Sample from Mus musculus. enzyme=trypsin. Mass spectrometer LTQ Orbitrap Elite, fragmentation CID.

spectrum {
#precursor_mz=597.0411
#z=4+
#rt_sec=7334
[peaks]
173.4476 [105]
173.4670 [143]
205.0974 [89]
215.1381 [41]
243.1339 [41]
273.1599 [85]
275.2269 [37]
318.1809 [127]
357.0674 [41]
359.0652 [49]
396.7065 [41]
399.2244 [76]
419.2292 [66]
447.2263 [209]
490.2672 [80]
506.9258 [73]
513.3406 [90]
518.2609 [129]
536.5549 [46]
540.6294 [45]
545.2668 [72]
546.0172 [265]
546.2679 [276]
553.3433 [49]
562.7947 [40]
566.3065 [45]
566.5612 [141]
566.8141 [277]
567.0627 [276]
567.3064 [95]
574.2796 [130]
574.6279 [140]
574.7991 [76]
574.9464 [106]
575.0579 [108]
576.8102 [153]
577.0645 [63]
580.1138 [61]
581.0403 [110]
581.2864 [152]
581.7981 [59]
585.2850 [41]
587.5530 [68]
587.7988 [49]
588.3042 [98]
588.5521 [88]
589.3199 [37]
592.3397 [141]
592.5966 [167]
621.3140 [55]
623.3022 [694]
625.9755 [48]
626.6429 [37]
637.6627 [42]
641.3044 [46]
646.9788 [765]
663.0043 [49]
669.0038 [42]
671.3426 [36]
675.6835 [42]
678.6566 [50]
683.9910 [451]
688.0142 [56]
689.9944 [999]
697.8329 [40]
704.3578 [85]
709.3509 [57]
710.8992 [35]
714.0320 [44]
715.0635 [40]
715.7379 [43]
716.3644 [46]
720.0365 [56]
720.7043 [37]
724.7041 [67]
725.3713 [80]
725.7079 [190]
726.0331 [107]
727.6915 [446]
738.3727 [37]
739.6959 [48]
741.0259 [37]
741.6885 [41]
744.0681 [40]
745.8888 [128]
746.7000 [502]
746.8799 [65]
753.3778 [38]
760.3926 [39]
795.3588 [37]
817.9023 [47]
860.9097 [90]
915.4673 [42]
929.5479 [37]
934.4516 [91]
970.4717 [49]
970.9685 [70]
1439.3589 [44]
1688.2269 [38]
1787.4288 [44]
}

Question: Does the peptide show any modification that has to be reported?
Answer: Yes. To be listed: carbamidomethylation on C9 and oxidation on M14.

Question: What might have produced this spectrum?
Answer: FGIEAFSDC[+57.0215]LRYEM[+15.9949]HPLGVK, 0.99

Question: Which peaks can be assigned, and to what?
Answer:
513.34	y5
399.22	y7^2
545.27	y9^2
506.93	y12^3
860.91	y14^2
574.28	y14^3
934.45	y15^2
623.30	y15^3
646.98	y16^3
689.99	y17^3
727.69	y18^3
546.02	y18^4
746.70	y19^3
205.10	b2
318.18	b3
447.23	b4
518.26	b5
671.34	y11-NH3^2
419.23	a4
490.27	a5
581.04	prec-CH4SO^4
215.14	int. IE-CO
243.13	int. IE
546.27	y18^4 iso1
581.29	prec-CH4SO^4 iso1